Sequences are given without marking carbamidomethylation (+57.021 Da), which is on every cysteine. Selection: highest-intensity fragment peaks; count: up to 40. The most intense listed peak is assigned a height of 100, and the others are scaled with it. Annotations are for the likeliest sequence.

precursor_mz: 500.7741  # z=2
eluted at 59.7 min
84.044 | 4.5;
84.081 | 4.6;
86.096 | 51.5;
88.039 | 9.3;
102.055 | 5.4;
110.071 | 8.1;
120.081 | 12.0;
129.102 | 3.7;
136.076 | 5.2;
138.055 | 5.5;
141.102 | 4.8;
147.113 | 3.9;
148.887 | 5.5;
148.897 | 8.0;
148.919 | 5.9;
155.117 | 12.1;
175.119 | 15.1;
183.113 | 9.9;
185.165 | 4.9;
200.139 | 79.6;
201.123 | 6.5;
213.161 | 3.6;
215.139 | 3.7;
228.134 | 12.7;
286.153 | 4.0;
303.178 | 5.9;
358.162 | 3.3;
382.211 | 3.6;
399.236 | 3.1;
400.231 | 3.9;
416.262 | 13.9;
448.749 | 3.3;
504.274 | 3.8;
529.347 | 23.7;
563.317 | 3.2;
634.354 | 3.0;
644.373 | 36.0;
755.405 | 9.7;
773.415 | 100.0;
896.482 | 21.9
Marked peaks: 84.044 = imm. E-H2O; 86.096 = imm. L/I; 88.039 = imm. D; 102.055 = imm. E; 175.119 = y1+; 200.139 = a2+; 228.134 = b2+; 286.153 = y2-NH3+; 303.178 = y2+; 358.162 = int(IED); 399.236 = y3-NH3+; 416.262 = y3+; 529.347 = y4+; 644.373 = y5+; 755.405 = y6-H2O+; 773.415 = y6+
Sequences that fit:
- NIEDILQR	high, 99%
Calculated mass: 999.5349 Da
Precursor error: -1.3 ppm
Bonds covered: 6 of 7
Source protein: Synaptobrevin family protein (TGME49_270070, S8F4J7)
Species: Toxoplasma gondii
Measured neutral mass: 999.534 Da
Order not shown by the fragments: N1-I2

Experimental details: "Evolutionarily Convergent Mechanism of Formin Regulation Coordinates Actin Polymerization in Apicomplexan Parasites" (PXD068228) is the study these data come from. The sample analysed here came from Toxoplasma gondii ME49. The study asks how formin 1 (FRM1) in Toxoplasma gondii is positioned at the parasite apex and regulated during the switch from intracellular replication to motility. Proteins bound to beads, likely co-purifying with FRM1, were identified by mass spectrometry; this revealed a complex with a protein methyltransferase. Sample conditions: strain: ME49; extract: in-gel tryptic digest. The digestion used trypsin. Recorded on Orbitrap Eclipse.